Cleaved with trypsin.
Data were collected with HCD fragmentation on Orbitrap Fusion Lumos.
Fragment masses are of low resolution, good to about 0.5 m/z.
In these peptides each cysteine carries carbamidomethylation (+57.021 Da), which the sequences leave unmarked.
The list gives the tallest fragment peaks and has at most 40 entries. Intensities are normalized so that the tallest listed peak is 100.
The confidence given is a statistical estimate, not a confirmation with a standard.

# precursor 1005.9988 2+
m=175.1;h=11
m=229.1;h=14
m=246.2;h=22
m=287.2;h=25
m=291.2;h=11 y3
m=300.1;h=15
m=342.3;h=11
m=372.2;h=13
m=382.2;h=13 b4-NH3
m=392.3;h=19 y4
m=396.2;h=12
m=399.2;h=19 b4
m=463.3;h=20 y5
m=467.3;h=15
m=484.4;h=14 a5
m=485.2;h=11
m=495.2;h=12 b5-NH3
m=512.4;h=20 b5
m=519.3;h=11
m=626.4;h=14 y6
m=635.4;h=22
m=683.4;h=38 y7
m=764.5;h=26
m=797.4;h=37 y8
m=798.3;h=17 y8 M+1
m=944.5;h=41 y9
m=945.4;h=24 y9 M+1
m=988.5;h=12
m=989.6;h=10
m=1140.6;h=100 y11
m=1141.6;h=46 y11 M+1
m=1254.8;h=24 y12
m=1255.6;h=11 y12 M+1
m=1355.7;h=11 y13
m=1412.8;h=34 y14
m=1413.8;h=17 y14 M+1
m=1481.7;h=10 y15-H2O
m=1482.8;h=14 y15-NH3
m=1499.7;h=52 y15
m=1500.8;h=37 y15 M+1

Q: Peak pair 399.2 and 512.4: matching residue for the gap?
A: The residue mass of leucine or isoleucine (L/I) is 113.1, which matches the gap of 113.2.

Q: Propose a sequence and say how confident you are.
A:
1. VANNLSGTNPVFNGYATSGK, secure